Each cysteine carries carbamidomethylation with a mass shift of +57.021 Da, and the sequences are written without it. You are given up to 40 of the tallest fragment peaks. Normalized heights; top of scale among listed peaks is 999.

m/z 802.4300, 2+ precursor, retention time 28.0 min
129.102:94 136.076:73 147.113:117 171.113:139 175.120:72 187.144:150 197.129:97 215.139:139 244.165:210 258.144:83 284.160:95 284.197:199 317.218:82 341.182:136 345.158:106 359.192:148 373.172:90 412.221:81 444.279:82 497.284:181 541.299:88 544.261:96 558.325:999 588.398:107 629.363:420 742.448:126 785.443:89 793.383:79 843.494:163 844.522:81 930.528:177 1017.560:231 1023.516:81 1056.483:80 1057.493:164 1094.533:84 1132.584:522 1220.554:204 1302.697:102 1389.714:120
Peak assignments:
y1 +K 147.11
y5 558.33
y6 +A 629.36
y7 +L 742.45
y8 +T 843.49
y9 +S 930.53
y10 +S 1017.56
y11 +D 1132.58
y13 +GI 1302.70
y14 +S 1389.71
b2 +LT 215.14
b4 +SG 359.19
y1-H2O 129.10
y5-NH3 541.30
b2-H2O 197.13
b3-H2O 284.16
b4-H2O 341.18
a2 187.14
internal GI 171.11
internal SGI 258.14
internal SGID 373.17
internal PSNL 412.22
Proposed peptides: {"LTSGIDSSTLAPSNLK": "almost certain"}
Explained intensity: 68%
Protein: Zinc finger protein 217 (ZNF217, O75362)
Residues: 804-819
Protein's organism: Homo sapiens
Residues whose order the peaks leave open: L1-T2, P12-L15

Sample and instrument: This one is from Homo sapiens. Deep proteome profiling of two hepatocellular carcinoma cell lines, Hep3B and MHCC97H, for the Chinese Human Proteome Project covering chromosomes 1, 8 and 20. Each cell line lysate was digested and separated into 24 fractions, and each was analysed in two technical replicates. Sample conditions: run type: fraction series; strain: MHCC97H; material: cells; health: hepatocellular carcinoma; method: Q Exactive, data-dependent LC-MS/MS; fraction: fraction 7. Peptides were fragmented with HCD.